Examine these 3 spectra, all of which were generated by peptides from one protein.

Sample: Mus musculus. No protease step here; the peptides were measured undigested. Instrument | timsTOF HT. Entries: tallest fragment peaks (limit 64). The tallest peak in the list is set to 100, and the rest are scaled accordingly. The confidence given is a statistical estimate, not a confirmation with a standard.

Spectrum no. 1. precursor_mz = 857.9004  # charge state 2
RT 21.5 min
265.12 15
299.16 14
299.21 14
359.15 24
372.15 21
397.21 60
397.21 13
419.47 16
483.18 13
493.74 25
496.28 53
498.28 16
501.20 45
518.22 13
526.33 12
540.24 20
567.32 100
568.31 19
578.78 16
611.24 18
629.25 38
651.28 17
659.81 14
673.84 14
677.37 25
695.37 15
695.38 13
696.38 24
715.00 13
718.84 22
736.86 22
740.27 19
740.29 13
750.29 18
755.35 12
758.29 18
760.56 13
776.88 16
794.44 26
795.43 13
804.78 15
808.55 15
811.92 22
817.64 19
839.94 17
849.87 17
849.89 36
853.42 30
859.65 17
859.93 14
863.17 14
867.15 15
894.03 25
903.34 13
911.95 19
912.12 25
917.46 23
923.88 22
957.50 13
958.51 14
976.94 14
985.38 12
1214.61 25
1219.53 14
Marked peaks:
| m/z | ion |
|---|---|
| 567.32 | y5 |
| 397.21 | y3 |
| 496.28 | y4 |
| 501.20 | b4 |
| 629.25 | b5 |
| 794.44 | y7 |
| 1214.61 | y10 |
| 677.37 | y6-18 |
| 372.15 | b3 |
| 611.24 | b5-18 |
| 758.29 | b6 |
| 695.37 | y6 |
| 958.51 | y8 M+1 |
| 1219.53 | b10 |
| 299.21 | int. AVK |
| 957.50 | y8 |
| 483.18 | b4-18 |
| 740.29 | b6-18 |
| 903.34 | b7-18 |
Candidates, best first:
1. ENQEQEYVQAVKSY (0.99)

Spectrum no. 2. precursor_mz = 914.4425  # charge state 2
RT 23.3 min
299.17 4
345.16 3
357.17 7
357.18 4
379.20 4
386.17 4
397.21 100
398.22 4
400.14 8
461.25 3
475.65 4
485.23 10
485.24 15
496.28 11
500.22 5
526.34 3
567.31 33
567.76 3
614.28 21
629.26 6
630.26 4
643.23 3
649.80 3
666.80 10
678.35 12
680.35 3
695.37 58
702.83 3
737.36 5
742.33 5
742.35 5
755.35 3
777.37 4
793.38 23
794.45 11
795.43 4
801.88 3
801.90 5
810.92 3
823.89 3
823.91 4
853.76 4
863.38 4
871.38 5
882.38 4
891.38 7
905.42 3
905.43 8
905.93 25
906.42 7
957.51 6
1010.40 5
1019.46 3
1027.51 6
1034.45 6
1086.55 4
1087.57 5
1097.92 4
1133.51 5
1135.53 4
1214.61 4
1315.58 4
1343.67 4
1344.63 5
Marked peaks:
| m/z | ion |
|---|---|
| 397.21 | y3 |
| 695.37 | y6 |
| 567.31 | y5 |
| 905.93 | precursor-17^2 |
| 793.38 | y13^2 |
| 614.28 | b5 |
| 485.24 | b4 |
| 678.35 | y6-17 |
| 794.45 | y7 |
| 496.28 | y4 |
| 905.43 | precursor-18^2 |
| 357.17 | b3 |
| 957.51 | y8 |
| 1034.45 | b8 |
| 1133.51 | b9 |
| 871.38 | b7 |
| 742.33 | b6 |
| 1086.55 | y9 |
| 823.91 | b14^2 |
| 386.17 | int. QEQ |
| 1214.61 | y10 |
| 379.20 | y3-18 |
| 1315.58 | b11-17 |
| 1343.67 | y11 |
Candidates, best first:
1. LENQEQEYVQAVKSY (0.99)

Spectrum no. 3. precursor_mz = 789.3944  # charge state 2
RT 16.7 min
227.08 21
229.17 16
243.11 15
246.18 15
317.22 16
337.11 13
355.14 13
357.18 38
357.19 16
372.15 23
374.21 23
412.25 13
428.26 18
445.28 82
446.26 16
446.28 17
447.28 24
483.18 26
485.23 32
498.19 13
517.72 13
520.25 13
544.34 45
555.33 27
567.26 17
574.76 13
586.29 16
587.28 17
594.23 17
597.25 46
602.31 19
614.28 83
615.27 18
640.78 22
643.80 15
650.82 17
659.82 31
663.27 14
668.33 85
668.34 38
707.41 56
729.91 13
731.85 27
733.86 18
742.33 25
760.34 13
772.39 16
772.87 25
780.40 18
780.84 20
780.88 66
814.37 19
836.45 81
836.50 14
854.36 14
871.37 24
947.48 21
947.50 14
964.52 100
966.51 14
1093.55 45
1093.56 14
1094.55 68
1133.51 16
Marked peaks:
| m/z | ion |
|---|---|
| 964.52 | y8 |
| 668.33 | y11^2 |
| 614.28 | b5 |
| 445.28 | y4 |
| 836.45 | y7 |
| 780.88 | precursor-17^2 |
| 707.41 | y6 |
| 597.25 | b5-17 |
| 544.34 | y5 |
| 1093.55 | y9 |
| 357.18 | b3 |
| 485.23 | b4 |
| 659.82 | y11-17^2 |
| 742.33 | b6 |
| 871.37 | b7 |
| 372.15 | int. ENQ |
| 947.48 | y8-17 |
| 602.31 | y10-18^2 |
| 780.40 | precursor-18^2 |
| 428.26 | y4-17 |
| 317.22 | y3 |
| 586.29 | a5 |
| 1133.51 | b9 |
| 243.11 | int. NQ |
| 246.18 | y2 |
| 854.36 | b7-17 |
Candidates, best first:
1. LENQEQEYVQAVK (0.99)

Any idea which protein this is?
Annexin A1 (Anxa1, P10107).

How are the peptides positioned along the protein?
LENQEQEYVQAVK (14-26), LENQEQEYVQAVKSY (14-28), ENQEQEYVQAVKSY (15-28).

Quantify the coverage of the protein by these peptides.
15 of 346 amino acid residues (4%).